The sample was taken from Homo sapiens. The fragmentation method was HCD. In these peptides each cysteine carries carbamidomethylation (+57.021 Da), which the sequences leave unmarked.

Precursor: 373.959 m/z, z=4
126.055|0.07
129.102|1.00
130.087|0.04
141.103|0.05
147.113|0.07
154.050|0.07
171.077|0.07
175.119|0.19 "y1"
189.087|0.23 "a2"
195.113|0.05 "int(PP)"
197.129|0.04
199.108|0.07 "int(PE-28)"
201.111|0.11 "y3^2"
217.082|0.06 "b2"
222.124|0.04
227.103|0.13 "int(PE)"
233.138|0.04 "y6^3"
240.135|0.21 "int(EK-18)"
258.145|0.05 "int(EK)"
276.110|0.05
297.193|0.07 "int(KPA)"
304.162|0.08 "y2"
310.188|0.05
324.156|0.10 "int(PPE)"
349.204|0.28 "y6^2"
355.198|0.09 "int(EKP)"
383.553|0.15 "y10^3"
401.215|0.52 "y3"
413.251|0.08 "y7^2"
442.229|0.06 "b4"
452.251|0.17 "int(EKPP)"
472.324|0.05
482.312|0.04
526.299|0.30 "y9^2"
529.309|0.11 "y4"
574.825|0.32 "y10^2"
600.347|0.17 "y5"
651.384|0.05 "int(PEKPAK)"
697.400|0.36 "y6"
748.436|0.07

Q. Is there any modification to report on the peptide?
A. No, there is none to report.

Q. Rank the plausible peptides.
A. SEKPPEKPAKPER (99%)

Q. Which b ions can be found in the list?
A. b2 and b4.

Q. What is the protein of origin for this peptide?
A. Microtubule-associated protein 1A (MAP1A, P78559), residues 367 to 379.